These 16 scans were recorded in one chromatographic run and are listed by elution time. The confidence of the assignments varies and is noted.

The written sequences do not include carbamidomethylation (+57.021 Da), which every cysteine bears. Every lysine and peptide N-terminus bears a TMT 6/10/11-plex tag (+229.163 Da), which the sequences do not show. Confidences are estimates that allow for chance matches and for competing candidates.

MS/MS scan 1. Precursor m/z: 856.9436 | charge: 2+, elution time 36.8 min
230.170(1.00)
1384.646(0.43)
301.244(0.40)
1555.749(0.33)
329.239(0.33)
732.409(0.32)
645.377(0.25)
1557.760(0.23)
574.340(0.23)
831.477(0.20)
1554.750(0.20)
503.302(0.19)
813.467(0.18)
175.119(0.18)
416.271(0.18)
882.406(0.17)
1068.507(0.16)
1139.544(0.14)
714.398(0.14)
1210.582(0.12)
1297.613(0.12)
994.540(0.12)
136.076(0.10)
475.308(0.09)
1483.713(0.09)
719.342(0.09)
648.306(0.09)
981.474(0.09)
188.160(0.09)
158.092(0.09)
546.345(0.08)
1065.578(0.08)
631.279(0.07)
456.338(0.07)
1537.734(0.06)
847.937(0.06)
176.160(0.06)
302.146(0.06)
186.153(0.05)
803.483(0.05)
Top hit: VSSAASVYAGAGGSGSR
Assignment confidence: 0.99
Precursor mass error: +2.0 ppm; Intensity explained: 83%
Fragment matches: cleaved tag 230.170, y16 1384.646, a1 301.244, b1 329.239, b6 732.409, b5 645.377, b4 574.340, b7 831.477, b3 503.302, b7-18 813.467, y1 175.119, b2 416.271, y10 882.406, y12 1068.507, y13 1139.544, b6-18 714.398, y14 1210.582, y15 1297.613, b8 994.540, imm(Y) 136.076, a3 475.308, y9 719.342, y8 648.306, y11 981.474, y1-17 158.092, a4 546.345, b9 1065.578, y8-17 631.279, precursor-18^2 847.937, y3-17 302.146, a7 803.483

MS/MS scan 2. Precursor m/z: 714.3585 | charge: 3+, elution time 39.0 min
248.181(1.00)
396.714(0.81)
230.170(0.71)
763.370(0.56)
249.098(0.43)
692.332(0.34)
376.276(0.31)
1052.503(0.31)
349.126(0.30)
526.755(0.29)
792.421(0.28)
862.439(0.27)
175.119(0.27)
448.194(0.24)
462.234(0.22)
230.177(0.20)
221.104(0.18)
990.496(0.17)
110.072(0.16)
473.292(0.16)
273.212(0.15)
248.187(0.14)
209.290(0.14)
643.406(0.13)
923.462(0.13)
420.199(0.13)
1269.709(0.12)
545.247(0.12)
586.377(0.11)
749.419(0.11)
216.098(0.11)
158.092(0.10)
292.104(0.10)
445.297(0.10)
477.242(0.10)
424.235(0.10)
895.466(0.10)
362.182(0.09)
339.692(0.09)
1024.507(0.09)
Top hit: Q(-nh3)HLSNMEVQVASQSSQR
Assignment confidence: 0.60
Close rivals: QHLSN(-nh3)MEVQVASQSSQR (prob. 0.10); something else (prob. 0.30)
Fragment matches for the first candidate: b5^2 396.714, cleaved tag 230.170, y7 763.370, y6 692.332, b7 1052.503, b7^2 526.755, b5 792.421, y8 862.439, y1 175.119, b6^2 462.234, y9 990.496, imm(H) 110.072, b6 923.462, internal SQ 216.098, y1-17 158.092, y4 477.242, a6 895.466, b4^2 339.692, a7 1024.507

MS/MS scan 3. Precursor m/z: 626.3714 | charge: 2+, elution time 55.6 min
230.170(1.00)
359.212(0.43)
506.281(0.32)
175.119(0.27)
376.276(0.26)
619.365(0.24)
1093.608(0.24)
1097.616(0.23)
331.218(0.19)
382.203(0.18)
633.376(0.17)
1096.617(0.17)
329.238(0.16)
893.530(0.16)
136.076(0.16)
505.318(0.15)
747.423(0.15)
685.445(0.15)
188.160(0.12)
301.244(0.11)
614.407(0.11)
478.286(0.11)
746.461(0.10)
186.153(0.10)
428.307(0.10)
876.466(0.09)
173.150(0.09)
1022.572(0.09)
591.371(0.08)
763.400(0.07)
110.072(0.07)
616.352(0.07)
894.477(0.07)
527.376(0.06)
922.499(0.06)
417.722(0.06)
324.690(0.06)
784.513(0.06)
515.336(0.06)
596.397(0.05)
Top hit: VVVSAVYER isolated at M+1
Assignment confidence: 0.99
Intensity explained: 36%
Fragment matches: cleaved tag 230.170, y1 175.119, b1 329.238, imm(Y) 136.076, b5 685.445, a1 301.244, b4 614.407, b2 428.307, b3 527.376, y8 922.499, b6 784.513, b4-18 596.397

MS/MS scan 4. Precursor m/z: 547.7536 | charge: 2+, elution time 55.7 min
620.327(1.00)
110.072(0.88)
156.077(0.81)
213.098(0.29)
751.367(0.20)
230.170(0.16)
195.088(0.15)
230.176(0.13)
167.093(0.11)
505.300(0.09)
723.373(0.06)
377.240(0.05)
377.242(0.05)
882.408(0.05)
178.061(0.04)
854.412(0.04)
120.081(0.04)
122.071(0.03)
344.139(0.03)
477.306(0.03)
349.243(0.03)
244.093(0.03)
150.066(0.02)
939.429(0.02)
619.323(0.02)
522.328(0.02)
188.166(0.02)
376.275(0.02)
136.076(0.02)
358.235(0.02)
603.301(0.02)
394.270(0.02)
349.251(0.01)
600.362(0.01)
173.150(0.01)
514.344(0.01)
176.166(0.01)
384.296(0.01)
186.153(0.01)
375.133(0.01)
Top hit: FQDMMGH
Assignment confidence: 0.99
Precursor mass error: +3.5 ppm; Intensity explained: 86%
Fragment matches: b3 620.327, imm(H) 110.072, y1 156.077, y2 213.098, b4 751.367, cleaved tag 230.170, y2-18 195.088, b2 505.300, a4 723.373, b1 377.240, b5 882.408, a5 854.412, imm(F) 120.081, y3 344.139, a2 477.306, a1 349.243, internal QD 244.093, b6 939.429, b3-17 603.301, internal QDM 375.133

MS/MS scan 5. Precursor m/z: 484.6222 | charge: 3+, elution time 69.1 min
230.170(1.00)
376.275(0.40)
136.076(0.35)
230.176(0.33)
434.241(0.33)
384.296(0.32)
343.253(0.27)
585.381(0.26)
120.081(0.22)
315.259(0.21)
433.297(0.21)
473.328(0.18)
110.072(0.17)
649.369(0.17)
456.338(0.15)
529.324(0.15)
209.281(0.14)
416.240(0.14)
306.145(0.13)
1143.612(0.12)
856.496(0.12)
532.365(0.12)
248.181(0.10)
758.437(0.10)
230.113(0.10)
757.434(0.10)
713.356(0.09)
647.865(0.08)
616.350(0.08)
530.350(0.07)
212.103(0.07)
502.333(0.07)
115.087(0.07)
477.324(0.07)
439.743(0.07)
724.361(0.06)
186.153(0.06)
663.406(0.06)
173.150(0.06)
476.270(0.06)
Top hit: IIEVGDTPK plus a sodium ion in place of a proton (+21.982 Da), site not determined
Assignment confidence: 0.90
Fragment matches: cleaved tag 230.170, y1 376.275, y6^2 434.241, b1 343.253, b3 585.381, a1 315.259, y2 473.328, b2 456.338

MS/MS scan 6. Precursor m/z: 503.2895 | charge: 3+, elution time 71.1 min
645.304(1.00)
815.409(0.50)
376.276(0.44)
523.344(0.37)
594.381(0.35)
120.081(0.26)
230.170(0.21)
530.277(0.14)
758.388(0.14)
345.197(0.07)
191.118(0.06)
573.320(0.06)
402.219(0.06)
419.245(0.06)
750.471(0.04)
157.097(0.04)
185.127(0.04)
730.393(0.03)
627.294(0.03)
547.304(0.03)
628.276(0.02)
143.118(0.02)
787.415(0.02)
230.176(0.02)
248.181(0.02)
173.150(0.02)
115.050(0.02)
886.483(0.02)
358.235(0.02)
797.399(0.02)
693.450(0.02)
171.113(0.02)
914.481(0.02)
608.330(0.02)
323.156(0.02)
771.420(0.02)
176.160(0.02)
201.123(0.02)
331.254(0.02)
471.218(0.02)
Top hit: N(deam)GQDLGVAFK
Assignment confidence: 0.99
Precursor mass error: +1.2 ppm; Intensity explained: 89%
Fragment matches: b4 645.304, b6 815.409, y1 376.276, y2 523.344, y3 594.381, imm(F) 120.081, cleaved tag 230.170, b3 530.277, b5 758.388, b1 345.197, b2 402.219, y5 750.471, internal GV 157.097, a5 730.393, b4-18 627.294, b4-17 628.276, internal LG-28 143.118, a6 787.415, a7 886.483, b6-18 797.399, y4 693.450, internal LG 171.113, b7 914.481

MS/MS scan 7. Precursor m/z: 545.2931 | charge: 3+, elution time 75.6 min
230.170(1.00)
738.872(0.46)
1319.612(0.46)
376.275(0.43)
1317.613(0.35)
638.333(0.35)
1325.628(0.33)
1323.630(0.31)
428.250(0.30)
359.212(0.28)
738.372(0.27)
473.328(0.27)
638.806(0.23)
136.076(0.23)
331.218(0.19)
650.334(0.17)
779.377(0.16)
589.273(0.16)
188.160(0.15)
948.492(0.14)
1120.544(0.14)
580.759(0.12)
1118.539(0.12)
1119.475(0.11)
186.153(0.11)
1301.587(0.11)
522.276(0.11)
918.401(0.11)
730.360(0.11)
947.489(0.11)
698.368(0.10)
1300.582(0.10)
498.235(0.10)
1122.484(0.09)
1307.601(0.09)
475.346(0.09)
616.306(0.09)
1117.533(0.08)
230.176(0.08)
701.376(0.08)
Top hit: no confident match

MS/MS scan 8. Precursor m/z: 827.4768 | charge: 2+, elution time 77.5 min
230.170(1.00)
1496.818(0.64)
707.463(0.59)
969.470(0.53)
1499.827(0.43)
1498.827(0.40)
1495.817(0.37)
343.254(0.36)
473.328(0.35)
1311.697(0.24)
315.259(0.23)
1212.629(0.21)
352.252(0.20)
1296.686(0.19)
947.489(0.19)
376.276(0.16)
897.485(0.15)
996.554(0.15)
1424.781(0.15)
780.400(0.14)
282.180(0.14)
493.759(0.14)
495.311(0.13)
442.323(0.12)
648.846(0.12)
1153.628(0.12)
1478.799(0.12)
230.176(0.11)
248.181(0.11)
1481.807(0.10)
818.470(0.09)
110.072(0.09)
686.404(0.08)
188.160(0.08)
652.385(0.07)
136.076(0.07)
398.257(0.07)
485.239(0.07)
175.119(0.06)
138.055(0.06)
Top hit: LVSESSDVLPK and a sodium ion in place of a proton (+21.982 Da), position not fixed by the fragments
Assignment confidence: 0.90
Fragment matches: cleaved tag 230.170, b7 969.470, b1 343.254, y2 473.328, y10 1311.697, a1 315.259, y9 1212.629, y1 376.276, y7 996.554, b2 442.323, precursor-18^2 818.470

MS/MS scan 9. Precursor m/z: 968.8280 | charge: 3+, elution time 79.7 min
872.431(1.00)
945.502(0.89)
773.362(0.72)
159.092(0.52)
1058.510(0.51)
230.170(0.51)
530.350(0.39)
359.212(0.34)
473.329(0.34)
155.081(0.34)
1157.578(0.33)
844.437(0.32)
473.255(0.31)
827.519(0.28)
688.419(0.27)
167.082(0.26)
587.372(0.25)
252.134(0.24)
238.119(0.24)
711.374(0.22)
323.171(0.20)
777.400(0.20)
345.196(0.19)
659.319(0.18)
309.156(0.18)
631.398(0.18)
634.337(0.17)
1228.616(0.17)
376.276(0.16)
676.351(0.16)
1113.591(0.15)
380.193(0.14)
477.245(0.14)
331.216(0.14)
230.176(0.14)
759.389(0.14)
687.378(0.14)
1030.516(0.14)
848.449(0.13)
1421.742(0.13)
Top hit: ENGENVWVAPSAPGPGPAPCTGGPK
Assignment confidence: 0.99
Precursor mass error: -0.7 ppm; Intensity explained: 82%
Fragment matches: b6 872.431, y7 945.502, b5 773.362, imm(W) 159.092, b7 1058.510, cleaved tag 230.170, y3 530.350, b1 359.212, y2 473.329, internal PG 155.081, b8 1157.578, a6 844.437, b2 473.255, y5 688.419, y4 587.372, internal PGP 252.134, y13^2 711.374, internal APGP 323.171, b4 659.319, internal PGPG 309.156, y11^2 634.337, b9 1228.616, y1 376.276, y9 1113.591, internal PGPGPA 477.245, a1 331.216, a7 1030.516, y6 848.449, y13 1421.742

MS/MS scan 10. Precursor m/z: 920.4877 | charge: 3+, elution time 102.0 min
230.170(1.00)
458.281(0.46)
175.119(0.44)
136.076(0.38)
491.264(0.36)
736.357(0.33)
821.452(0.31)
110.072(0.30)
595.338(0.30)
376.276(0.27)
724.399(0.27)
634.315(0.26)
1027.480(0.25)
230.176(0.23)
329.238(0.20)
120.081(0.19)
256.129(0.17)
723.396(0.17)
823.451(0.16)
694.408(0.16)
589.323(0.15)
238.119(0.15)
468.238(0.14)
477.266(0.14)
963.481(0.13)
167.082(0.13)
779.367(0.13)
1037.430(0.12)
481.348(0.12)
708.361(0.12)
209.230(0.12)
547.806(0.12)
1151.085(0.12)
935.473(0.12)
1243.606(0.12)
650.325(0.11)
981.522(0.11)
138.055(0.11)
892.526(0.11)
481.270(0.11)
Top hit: IDHVTGEIFSVAPLDREAGSPYR isolated at M+1
Assignment confidence: 0.90
Intensity explained: 52%
Fragment matches: cleaved tag 230.170, b2 458.281, y1 175.119, imm(Y) 136.076, b7^2 491.264, imm(H) 110.072, b3 595.338, imm(F) 120.081, b4 694.408, y8^2 468.238, y7 779.367, b8^2 547.806, y21^2 1151.085, y8 935.473, y11-17 1243.606, y6 650.325, b7 981.522

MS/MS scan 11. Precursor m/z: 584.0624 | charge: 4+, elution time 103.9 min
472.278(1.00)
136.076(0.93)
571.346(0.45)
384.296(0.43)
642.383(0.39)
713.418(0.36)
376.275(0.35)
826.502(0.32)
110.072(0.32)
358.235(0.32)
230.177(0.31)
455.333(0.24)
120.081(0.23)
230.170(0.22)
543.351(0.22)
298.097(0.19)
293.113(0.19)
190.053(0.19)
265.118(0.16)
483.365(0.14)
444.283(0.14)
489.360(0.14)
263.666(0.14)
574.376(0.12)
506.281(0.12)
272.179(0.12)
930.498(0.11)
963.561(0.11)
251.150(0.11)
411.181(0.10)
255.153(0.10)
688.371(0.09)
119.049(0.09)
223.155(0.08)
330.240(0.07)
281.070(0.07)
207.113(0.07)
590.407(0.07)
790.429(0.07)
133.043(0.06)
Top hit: no reliable match

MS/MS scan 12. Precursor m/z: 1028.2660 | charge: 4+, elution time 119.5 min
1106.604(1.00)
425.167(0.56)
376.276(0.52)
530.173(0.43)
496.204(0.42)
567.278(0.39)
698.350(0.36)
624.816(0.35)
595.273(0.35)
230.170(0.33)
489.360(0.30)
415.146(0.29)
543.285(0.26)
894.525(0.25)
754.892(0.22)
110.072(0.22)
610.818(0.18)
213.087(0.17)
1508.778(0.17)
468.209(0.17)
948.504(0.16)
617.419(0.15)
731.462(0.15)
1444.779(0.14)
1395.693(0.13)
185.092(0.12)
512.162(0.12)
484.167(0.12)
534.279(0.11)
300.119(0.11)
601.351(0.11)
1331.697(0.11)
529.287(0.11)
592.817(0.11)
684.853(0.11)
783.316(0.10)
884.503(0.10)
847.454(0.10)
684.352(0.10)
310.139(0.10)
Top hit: GTNVM(ox)VTHYFLPPDDAVPSDDDLGTVPDYNQLK isolated at M+2
Assignment confidence: 0.90
Intensity explained: 84%
Fragment matches: y7 1106.604, internal PPDD 425.167, y1 376.276, internal PSDDD 530.173, internal PPDDA 496.204, b10^2 698.350, b9^2 624.816, internal PPDDAV 595.273, cleaved tag 230.170, y2 489.360, internal PSDD 415.146, b8^2 543.285, y5 894.525, b11^2 754.892, imm(H) 110.072, internal PD 213.087, b11 1508.778, b7 948.504, y3 617.419, y4 731.462, b11-64 1444.779, b10 1395.693, internal PS 185.092, b8-18^2 534.279, internal PSD 300.119, b4 601.351, b10-64 1331.697, b7-64 884.503, b6 847.454, internal PPD 310.139

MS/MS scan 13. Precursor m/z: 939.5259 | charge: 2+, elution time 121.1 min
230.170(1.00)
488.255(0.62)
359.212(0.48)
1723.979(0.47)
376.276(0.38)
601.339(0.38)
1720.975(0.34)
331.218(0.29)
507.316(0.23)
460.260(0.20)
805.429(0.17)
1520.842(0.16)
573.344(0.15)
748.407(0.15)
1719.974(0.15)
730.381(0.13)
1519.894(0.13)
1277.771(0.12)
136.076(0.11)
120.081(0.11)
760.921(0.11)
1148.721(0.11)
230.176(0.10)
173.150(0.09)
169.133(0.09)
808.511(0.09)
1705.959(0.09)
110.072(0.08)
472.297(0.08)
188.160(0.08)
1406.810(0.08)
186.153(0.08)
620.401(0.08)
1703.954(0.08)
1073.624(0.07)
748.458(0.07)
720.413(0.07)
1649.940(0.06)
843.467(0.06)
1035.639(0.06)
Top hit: EEIFGPVQ(deam)QIMK
Assignment confidence: 0.95
Precursor mass error: -0.1 ppm; Intensity explained: 60%
Fragment matches: cleaved tag 230.170, b2 488.255, b1 359.212, y1 376.276, b3 601.339, a1 331.218, y2 507.316, a2 460.260, b5 805.429, a3 573.344, b4 748.407, imm(F) 120.081, y3 620.401, y7 1073.624, y4 748.458, a4 720.413

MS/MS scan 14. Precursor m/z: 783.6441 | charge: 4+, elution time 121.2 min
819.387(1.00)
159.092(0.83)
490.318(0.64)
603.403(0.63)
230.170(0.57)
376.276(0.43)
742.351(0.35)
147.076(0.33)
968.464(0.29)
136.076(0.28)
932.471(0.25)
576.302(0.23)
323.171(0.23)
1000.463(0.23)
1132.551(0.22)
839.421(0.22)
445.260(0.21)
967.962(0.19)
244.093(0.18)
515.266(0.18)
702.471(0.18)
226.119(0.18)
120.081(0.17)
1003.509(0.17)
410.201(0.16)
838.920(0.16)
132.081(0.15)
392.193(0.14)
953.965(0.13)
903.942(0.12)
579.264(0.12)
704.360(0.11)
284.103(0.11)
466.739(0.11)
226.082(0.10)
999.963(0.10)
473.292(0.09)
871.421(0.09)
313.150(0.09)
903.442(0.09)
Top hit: SM(ox)DLSEYIIRGDDEEWNEVLNK isolated at M+2
Assignment confidence: 0.90
Intensity explained: 43%
Fragment matches: imm(W) 159.092, y2 490.318, y3 603.403, cleaved tag 230.170, y1 376.276, imm(Y) 136.076, b15^2 isotope 1000.463, b3-64 515.266, y4 702.471, b3 579.264, b15^2 999.963, y2-17 473.292

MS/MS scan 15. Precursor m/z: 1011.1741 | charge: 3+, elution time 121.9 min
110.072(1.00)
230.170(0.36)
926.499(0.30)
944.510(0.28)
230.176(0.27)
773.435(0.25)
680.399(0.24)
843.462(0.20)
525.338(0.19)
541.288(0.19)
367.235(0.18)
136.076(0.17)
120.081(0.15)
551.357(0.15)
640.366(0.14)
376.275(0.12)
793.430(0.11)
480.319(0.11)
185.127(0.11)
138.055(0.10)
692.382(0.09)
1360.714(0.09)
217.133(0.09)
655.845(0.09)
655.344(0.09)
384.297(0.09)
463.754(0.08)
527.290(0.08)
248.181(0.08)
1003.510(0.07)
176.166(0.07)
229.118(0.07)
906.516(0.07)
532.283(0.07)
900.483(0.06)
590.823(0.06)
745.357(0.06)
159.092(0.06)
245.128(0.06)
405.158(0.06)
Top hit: FTVDTISAGQ(deam)GDVM(ox)VFVEDPEGNK isolated at M+1
Assignment confidence: 0.55
Close rivals: something else (prob. 0.45)
Fragment matches: cleaved tag 230.170, y5 773.435, imm(F) 120.081, y1 376.275, b5 793.430, b4 692.382, b6 906.516

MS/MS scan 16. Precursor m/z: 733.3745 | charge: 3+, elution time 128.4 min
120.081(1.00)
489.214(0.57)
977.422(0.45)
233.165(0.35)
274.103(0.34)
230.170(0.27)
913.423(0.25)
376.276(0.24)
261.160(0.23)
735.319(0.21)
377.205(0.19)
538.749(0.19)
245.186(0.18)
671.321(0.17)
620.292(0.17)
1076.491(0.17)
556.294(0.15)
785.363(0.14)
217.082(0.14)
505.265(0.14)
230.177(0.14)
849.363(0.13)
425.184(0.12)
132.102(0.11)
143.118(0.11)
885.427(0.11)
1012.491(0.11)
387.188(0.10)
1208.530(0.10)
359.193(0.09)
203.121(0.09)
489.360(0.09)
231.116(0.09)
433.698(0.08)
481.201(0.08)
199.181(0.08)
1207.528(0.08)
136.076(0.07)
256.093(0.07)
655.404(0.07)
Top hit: M(ox)QDDNQVMVSEGIIFLI isolated at M+1
Assignment confidence: 0.99
Intensity explained: 61%
Fragment matches: imm(F) 120.081, b6 977.422, internal SEG 274.103, cleaved tag 230.170, b6-64 913.423, b4 735.319, b1 377.205, y2 245.186, b4-64 671.321, b3 620.292, b7 1076.491, b3-64 556.294, b5-64 785.363, b2 505.265, b5 849.363, y1 132.102, b7-64 1012.491, internal SEGI 387.188, b8 isotope 1208.530, b8 1207.528, internal SEG-18 256.093

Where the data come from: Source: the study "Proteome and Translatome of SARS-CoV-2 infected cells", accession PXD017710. The sample material stems from Homo sapiens. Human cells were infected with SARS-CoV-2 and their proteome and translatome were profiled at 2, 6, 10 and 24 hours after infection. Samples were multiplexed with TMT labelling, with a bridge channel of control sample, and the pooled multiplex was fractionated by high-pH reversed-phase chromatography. Conditions of this sample: run type: fraction series; material: cells; fraction: 4. Protein digestion was performed with trypsin. Instrument: Q Exactive HF, HCD.